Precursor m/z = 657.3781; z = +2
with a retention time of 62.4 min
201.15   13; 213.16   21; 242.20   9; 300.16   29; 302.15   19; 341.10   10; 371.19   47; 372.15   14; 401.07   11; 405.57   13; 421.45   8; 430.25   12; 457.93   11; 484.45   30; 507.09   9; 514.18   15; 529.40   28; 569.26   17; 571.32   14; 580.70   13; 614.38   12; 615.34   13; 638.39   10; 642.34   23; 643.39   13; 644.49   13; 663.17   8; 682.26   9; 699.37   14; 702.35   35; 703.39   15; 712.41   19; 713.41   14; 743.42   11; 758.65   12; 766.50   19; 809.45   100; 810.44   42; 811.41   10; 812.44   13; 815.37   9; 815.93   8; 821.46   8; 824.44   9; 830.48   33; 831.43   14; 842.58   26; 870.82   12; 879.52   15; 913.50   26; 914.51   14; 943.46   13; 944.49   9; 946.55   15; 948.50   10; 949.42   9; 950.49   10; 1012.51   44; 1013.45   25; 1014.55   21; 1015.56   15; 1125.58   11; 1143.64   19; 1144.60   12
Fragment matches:
b4	371.19
b10	1012.51
y7	702.35
y8	830.48
b3	300.16
b9	913.50
b10 isotope	1013.45
y10	1014.55
y3	302.15
y11	1143.64
b8	766.50
y7 isotope	703.39
y10 isotope	1015.56
b9 isotope	914.51
b4 isotope	372.15
y8 isotope	831.43
y9	943.46
y11 isotope	1144.60
b11	1125.58
y9 isotope	944.49
Best hit: AVEAIKPGM(ox)VLGL
ID confidence: 0.98
Modifications: oxidation on M9; Elemental formula: C59H104N14O17S; Mass error: -0.6 ppm; Observed mass: 1312.742 Da; Cleavage: one end was not made by the enzyme; Residues whose order the peaks leave open: A1-V2, P7-G8, G12-L13

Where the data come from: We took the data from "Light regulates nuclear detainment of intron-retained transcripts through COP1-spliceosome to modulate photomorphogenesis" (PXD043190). The sample derives from Arabidopsis thaliana. Sample details: genotype: DCS6 overexpression (YFP tag); treatment: immunoprecipitation bait DCS6 (YFP tag). The protease used was trypsin. Instrument: Orbitrap Fusion (fragmentation by HCD). Low-resolution MS/MS; allow 0.5 m/z on fragment masses.